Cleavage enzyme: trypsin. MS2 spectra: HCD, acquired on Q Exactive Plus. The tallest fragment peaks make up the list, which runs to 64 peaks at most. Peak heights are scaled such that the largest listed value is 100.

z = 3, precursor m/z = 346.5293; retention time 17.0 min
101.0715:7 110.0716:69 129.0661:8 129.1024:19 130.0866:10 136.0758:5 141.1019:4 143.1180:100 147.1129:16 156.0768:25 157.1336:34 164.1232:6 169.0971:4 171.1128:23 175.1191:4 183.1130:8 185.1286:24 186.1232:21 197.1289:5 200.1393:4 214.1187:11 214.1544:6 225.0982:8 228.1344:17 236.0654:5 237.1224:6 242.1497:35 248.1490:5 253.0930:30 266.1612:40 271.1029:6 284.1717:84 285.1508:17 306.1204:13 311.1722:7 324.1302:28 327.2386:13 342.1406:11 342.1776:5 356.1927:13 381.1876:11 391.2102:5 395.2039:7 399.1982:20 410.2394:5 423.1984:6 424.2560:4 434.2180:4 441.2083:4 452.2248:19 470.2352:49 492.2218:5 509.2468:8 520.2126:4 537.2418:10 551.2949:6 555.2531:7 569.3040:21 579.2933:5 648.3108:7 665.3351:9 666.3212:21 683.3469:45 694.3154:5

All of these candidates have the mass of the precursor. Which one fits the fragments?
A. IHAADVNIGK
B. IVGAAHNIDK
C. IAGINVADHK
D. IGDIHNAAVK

C = IAGINVADHK.

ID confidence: almost certain, 99%
Identified fragments:
m/z 147.11: y_1+ +K
m/z 284.17: y_2+ +H
m/z 399.20: y_3+ +D
m/z 470.24: y_4+ +A
m/z 569.30: y_5+ +V
m/z 683.35: y_6+ +N
m/z 342.18: y_6++
m/z 185.13: b_2+ +IA
m/z 242.15: b_3+ +G
m/z 129.10: y_1-H2O+
m/z 130.09: y_1-NH3+
m/z 266.16: y_2-H2O+
m/z 381.19: y_3-H2O+
m/z 452.22: y_4-H2O+
m/z 551.29: y_5-H2O+
m/z 665.34: y_6-H2O+
m/z 666.32: y_6-NH3+
m/z 157.13: a_2+
m/z 214.15: a_3+
m/z 101.07: AG-CO internal
m/z 129.07: AG internal
m/z 143.12: GI-CO internal
m/z 171.11: GI internal
m/z 186.12: NV-CO internal
m/z 200.14: IN-CO internal
m/z 214.12: NV internal
m/z 225.10: DH-CO internal
m/z 228.13: IN internal
m/z 253.09: DH internal
m/z 324.13: ADH internal
m/z 356.19: AGIN internal
m/z 423.20: VADH internal
m/z 110.07: imm(H)